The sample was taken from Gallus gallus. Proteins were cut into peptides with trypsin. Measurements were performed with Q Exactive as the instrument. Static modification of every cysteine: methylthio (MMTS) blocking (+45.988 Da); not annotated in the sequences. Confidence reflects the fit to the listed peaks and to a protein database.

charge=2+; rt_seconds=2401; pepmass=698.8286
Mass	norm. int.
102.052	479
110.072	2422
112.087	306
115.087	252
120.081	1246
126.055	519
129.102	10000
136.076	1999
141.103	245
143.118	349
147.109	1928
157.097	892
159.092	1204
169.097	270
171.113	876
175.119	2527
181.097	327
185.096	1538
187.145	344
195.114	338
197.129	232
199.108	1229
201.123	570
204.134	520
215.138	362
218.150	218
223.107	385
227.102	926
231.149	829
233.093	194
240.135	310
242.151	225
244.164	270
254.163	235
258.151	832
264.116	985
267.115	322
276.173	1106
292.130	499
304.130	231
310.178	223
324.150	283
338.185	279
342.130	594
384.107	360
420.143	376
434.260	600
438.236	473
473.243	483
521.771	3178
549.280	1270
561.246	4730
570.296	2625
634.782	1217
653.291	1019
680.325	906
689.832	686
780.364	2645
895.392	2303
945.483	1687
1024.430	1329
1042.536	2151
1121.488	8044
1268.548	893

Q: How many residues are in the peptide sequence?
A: 13 residues long.

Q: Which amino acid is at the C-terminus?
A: Arginine, symbol R.

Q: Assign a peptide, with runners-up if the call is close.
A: KFPEDGSSPYGGR
Confidence in the match: 99%

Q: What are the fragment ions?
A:
175.119	y1
549.280	y5
780.364	y8
895.392	y9
1024.430	y10
1121.488	y11
561.246	y11++
1268.548	y12
634.782	y12++
276.173	b2
342.130	internal PED
112.087	imm. R-NH3
120.081	imm. F
136.076	imm. Y

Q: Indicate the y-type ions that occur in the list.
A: y1, y5, y8, y9, y10, y11 and y12.

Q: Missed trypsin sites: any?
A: The missed-cleavage count is 1, with no cut after K1.

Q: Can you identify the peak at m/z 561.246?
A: The identity of the m/z 561.246 peak is y11++: the last 11 residues (PEDGSSPYGGR), charge 2+.